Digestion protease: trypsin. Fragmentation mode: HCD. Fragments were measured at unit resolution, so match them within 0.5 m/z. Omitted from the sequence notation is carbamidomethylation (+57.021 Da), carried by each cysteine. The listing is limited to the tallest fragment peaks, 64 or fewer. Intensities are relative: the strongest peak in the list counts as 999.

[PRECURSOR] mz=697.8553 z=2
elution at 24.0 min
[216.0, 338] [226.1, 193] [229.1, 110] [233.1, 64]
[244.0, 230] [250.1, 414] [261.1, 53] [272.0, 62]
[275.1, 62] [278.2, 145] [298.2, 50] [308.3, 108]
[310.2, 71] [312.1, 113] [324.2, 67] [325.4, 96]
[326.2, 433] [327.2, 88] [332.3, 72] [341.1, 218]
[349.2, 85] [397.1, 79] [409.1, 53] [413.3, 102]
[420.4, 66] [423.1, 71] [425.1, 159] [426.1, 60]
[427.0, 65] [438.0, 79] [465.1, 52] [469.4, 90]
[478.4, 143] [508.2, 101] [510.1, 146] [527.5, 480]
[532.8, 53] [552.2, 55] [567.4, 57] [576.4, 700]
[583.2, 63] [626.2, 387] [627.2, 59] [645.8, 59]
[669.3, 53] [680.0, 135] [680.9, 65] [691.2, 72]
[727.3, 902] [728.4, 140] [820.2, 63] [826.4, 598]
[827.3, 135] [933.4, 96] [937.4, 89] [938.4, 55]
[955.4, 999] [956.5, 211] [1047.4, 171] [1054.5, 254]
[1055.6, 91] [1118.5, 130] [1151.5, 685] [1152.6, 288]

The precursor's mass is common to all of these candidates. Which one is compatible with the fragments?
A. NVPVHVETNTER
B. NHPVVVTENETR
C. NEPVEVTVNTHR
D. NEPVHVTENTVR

(C)
Matching b and y ions: 2 for A, 3 for B, 13 for C and 8 for D.

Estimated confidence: confident, 99%
Interpreted peaks: 312.1 -> y2+, 413.3 -> y3+, 626.2 -> y5+, 727.3 -> y6+, 826.4 -> y7+, 955.4 -> y8+, 478.4 -> y8++, 1054.5 -> y9+, 1151.5 -> y10+, 576.4 -> y10++, 244.0 -> b2+, 341.1 -> b3+, 937.4 -> y8-H2O+, 469.4 -> y8-H2O++, 226.1 -> b2-H2O+, 324.2 -> b3-NH3+, 423.1 -> b4-NH3+, 552.2 -> b5-NH3+, 216.0 -> a2+, 627.2 -> y5+ 13C, 728.4 -> y6+ 13C, 827.3 -> y7+ 13C, 956.5 -> y8+ 13C, 1055.6 -> y9+ 13C, 1152.6 -> y10+ 13C